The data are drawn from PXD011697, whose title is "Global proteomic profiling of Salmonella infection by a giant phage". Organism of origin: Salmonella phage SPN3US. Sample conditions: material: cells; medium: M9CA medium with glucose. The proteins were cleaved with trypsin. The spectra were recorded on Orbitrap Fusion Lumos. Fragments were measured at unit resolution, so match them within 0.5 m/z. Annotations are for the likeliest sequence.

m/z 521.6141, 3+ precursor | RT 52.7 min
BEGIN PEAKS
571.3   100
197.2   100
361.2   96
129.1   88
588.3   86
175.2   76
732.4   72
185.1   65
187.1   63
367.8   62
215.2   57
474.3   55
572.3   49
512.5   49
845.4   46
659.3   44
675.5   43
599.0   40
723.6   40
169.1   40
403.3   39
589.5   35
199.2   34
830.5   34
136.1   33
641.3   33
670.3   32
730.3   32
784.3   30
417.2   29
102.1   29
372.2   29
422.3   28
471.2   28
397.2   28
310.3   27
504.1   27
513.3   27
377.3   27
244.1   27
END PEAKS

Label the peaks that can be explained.
  175.2 y1 +R
  361.2 y3 +AD
  474.3 y4 +I
  588.3 y5 +N
  659.3 y6 +A
  730.3 y7 +A
  845.4 y8 +D
  599.0 y11^2 +HTL
  732.4 y14^2 +PVA
  197.2 b2 +VP
  417.2 b8^2
  169.1 a2
  471.2 y9-17^2 or y9-18^2

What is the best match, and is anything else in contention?
#1 VPVAHTLDAANIADR [0.99]